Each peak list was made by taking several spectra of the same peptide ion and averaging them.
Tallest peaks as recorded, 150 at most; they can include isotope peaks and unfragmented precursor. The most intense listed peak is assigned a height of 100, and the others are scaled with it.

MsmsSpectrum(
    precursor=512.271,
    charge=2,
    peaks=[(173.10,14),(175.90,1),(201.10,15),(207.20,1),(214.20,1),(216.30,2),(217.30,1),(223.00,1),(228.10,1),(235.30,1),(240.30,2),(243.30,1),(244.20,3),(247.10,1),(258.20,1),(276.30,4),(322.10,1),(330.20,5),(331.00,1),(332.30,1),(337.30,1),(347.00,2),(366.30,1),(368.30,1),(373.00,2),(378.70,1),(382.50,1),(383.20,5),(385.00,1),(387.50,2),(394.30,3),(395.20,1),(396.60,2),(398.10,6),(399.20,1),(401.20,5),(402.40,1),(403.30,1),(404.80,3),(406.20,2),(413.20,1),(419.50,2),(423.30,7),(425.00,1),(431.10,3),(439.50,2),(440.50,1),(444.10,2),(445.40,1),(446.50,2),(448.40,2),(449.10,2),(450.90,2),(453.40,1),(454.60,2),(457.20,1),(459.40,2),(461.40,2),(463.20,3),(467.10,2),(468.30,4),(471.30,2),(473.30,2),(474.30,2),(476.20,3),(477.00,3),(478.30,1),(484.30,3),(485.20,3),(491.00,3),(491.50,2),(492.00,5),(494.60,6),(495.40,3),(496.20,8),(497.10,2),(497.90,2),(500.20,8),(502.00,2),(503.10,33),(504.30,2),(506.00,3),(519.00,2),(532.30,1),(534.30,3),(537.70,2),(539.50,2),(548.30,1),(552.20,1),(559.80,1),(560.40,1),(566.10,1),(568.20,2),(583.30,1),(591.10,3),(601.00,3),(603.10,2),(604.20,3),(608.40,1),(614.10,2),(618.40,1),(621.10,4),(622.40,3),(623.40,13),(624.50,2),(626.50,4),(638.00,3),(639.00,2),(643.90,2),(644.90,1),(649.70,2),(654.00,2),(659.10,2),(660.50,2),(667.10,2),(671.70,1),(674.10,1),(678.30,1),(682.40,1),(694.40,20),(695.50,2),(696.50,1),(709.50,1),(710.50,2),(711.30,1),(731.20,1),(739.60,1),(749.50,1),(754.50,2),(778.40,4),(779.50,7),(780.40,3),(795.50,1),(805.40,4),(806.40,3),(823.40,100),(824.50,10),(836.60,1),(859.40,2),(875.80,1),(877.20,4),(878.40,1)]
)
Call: SIEALSFEK [99%]
Monoisotopic mass: 1022.5284 Da; Bond coverage: 5 of 8; Taxon: Schizosaccharomyces pombe; Order not fixed by the main ion series: S1-I2, L5-S6, E8-K9
Peak identities: 173.10 -> a_2+ | 201.10 -> b_2+ | 276.30 -> y_2+ | 330.20 -> b_3+ | 383.20 -> b_4-H2O+ | 401.20 -> b_4+ | 402.40 -> b_4+ isotope | 423.30 -> y_3+ | 496.20 -> b_5-H2O+ | 497.10 -> b_5-H2O+ isotope | 503.10 -> parent-H2O++ | 623.40 -> y_5+ | 624.50 -> y_5+ isotope | 694.40 -> y_6+ | 695.50 -> y_6+ isotope | 805.40 -> y_7-H2O+ | 823.40 -> y_7+ | 824.50 -> y_7+ isotope

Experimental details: The material is from Schizosaccharomyces pombe. Fragmented using CID. Fragment tolerance: 0.5 m/z.